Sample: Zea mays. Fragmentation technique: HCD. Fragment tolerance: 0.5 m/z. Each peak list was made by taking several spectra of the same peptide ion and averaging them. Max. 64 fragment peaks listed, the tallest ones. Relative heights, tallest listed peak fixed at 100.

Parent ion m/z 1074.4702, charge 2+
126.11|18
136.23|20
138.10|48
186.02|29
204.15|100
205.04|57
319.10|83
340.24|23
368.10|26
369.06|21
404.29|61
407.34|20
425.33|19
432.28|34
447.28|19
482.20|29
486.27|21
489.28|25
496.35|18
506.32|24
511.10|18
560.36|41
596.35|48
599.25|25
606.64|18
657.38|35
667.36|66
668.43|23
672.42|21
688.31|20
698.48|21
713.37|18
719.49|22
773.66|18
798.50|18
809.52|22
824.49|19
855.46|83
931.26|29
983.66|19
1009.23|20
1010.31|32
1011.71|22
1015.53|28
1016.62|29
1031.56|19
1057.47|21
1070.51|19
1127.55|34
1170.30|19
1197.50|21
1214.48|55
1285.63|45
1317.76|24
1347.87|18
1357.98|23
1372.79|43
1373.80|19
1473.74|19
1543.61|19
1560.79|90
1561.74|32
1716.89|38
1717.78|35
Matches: {"M(ox)GGGIGVSTSASGSQGMANYDGK": 0.99}
Chemical formula: C85H138N26O35S2; Matched intensity: 58%; Residues whose order the peaks leave open: M1-I5, Y20-D21, G22-K23
Marked peaks: 136.23 = immonium Y; 204.15 = y2; 319.10 = b4 or y3; 404.29 = a5; 432.28 = b5; 482.20 = y4; 489.28 = b6; 560.36 = a7; 596.35 = y5; 657.38 = b8-H2O; 667.36 = y6; 668.43 = y6 iso1; 798.50 = y7; 855.46 = y8; 983.66 = y9; 1070.51 = y10; 1127.55 = y11; 1197.50 = y12-NH3; 1214.48 = y12; 1285.63 = y13; 1372.79 = y14; 1373.80 = y14 iso1; 1473.74 = y15; 1543.61 = y16-NH3; 1560.79 = y16; 1561.74 = y16 iso1; 1716.89 = y18; 1717.78 = y18 iso1